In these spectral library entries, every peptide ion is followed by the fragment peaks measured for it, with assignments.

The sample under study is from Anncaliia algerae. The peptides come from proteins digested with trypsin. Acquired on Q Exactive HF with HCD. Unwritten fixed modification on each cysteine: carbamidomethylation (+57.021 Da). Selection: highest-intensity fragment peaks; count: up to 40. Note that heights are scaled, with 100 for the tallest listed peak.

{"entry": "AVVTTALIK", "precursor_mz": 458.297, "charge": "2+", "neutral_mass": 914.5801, "msms": {"102.055": 5, "110.071": 18, "120.081": 23, "129.102": [31, "y1-H2O"], "130.086": [12, "y1-NH3"], "136.076": 29, "143.118": [100, "a2"], "147.113": [24, "y1"], "157.133": 6, "159.076": 4, "171.113": [41, "b2"], "171.149": 8, "173.092": 4, "173.128": 26, "175.119": 26, "183.113": 14, "185.164": 4, "199.180": 4, "200.140": 5, "201.124": 16, "215.139": 6, "254.148": 15, "258.144": 6, "260.196": [12, "y2"], "274.139": [5, "int TTA"], "288.200": 4, "373.279": [6, "y3"], "387.223": [10, "int TTAL"], "430.277": 14, "449.209": 4, "468.282": 4, "486.293": 6, "545.291": 18, "636.243": 6, "641.375": 4, "644.370": 14, "646.411": [21, "y6"], "715.408": 24, "745.481": [26, "y7"], "802.438": 18}}
Conf.: 98%

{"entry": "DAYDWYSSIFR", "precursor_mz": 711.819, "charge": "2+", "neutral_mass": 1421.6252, "msms": {"136.075": [100, "imm Y"], "159.077": [29, "a2"], "159.091": [33, "imm W"], "173.347": 18, "187.072": [27, "b2"], "200.141": 17, "208.087": 16, "217.433": 36, "410.856": 17, "609.333": [36, "y5"], "685.519": 21, "772.395": [48, "y6"], "773.411": 23, "958.485": [38, "y7"], "1073.495": [45, "y8"], "1074.526": 18, "1415.661": 21}}
Conf.: 99%